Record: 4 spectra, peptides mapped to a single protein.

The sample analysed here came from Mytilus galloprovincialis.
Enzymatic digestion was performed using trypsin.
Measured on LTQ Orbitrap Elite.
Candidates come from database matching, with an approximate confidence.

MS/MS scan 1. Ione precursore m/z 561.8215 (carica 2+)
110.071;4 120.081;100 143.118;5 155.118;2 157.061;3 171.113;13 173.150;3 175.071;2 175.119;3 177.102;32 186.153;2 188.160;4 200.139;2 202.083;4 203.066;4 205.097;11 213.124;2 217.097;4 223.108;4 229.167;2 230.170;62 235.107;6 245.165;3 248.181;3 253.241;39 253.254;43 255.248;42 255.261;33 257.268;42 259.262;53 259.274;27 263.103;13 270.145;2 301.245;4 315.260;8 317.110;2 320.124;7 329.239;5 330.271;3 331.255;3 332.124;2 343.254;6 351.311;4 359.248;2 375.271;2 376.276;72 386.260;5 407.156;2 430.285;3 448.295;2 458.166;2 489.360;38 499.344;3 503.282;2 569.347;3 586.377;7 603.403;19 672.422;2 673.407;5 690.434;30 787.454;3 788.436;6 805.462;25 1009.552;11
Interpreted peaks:
376.276 y1+ +K(+229.16)
489.360 y2+ +L
603.403 y3+ +N
690.434 y4+ +S
805.462 y5+ +D
1009.552 y7+ +GF
171.113 b2+ +IG
359.248 y1-NH3+
586.377 y3-NH3+
672.422 y4-H2O+
673.407 y4-NH3+
787.454 y5-H2O+
788.436 y5-NH3+
143.118 a2+
317.110 int DSN
320.124 int GFD
407.156 int GFDS
120.081 immonium F
230.170 intact tag
ID: IGFDSNLK(+229.16)
ID confidence: 0.99

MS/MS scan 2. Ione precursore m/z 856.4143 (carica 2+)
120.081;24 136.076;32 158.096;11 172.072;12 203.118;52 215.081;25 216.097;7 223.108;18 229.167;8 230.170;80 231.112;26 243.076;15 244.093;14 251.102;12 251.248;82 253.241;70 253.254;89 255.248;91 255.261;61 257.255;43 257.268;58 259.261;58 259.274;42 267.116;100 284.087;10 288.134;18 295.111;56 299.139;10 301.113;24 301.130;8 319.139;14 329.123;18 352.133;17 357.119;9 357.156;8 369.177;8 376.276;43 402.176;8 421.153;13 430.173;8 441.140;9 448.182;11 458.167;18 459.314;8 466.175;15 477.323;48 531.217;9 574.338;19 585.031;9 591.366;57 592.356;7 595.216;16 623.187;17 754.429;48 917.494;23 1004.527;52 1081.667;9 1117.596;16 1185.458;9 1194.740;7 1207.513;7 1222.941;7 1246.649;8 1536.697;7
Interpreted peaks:
376.276 y1+ +K(+229.16)
477.323 y2+ +T
591.366 y3+ +N
754.429 y4+ +Y
917.494 y5+ +Y
1004.527 y6+ +S
1246.649 y8+ +EI
295.111 b2+ +M(+15.99)F
352.133 b3+ +G
466.175 b4+ +N
595.216 b5+ +E
459.314 y2-H2O+
574.338 y3-NH3+
231.112 b2-CH4SO+
288.134 b3-CH4SO+
402.176 b4-CH4SO+
531.217 b5-CH4SO+
267.116 a2+
301.113 int GNE
319.139 int FGN
448.182 int FGNE
120.081 immonium F
136.076 immonium Y
230.170 intact tag
ID: M(+15.99)FGNEISYYNTK(+229.16)
ID confidence: 0.99

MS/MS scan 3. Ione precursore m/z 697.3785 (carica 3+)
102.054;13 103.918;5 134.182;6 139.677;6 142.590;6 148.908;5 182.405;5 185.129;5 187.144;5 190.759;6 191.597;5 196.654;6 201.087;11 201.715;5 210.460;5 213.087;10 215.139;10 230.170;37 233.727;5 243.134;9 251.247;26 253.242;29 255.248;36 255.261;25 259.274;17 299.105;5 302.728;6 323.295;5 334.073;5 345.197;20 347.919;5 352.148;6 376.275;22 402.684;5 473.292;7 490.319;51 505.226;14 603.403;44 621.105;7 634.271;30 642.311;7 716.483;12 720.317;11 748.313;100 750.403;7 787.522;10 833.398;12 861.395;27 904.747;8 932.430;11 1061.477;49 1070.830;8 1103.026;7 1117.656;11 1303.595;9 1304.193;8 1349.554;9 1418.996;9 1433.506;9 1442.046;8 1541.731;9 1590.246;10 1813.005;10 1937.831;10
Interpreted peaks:
376.275 y1+ +K(+229.16)
490.319 y2+ +N
603.403 y3+ +I
716.483 y4+ +I
787.522 y5+ +A
345.197 b1+ +(+229.16)-N(+0.98)
505.226 b2+ +C(+57.02)
634.271 b3+ +E
748.313 b4+ +N
861.395 b5+ +I
932.430 b6+ +A
1061.477 b7+ +E
1303.595 b9+ +IE
473.292 y2-NH3+
720.317 a4+
833.398 a5+
185.129 int IA
201.087 int AE
215.139 int EI-CO
243.134 int EI
102.054 immonium E
230.170 intact tag
ID: (+229.16)-N(+0.98)C(+57.02)ENIAEIEAIINK(+229.16)
ID confidence: 0.99

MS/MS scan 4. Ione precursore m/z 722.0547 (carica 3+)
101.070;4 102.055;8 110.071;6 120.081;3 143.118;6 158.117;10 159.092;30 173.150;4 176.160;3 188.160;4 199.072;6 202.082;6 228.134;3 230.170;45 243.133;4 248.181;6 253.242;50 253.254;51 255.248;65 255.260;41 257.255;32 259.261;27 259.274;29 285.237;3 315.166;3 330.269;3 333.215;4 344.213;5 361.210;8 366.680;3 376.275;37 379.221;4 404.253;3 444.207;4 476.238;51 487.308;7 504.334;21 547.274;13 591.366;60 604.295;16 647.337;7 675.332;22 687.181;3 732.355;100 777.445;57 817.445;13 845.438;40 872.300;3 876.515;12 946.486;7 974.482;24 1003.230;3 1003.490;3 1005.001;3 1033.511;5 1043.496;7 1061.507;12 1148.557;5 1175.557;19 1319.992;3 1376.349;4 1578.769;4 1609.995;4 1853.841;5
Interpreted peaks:
376.275 y1+ +K(+229.16)
504.334 y2+ +Q
591.366 y3+ +S
777.445 y4+ +W
876.515 y5+ +V
361.210 b1+ +(+229.16)-M
476.238 b2+ +N(+0.98)
547.274 b3+ +A
604.295 b4+ +G
675.332 b5+ +A
732.355 b6+ +G
845.438 b7+ +L
974.482 b8+ +E
1061.507 b9+ +S
1175.557 b10+ +N
487.308 y2-NH3+
1043.496 b9-H2O+
333.215 a1+
647.337 a5+
817.445 a7+
946.486 a8+
1033.511 a9+
202.082 int SN
228.134 int NL
243.133 int LE
315.166 int SNL
444.207 int LESN
101.070 immonium Q
102.055 immonium E
159.092 immonium W
230.170 intact tag
ID: (+229.16)-MN(+0.98)AGAGLESNLVWSQK(+229.16)
ID confidence: 0.99

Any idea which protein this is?
Vitellogenin domain-containing protein (MGAL_10B068583, A0A8B6DJL7).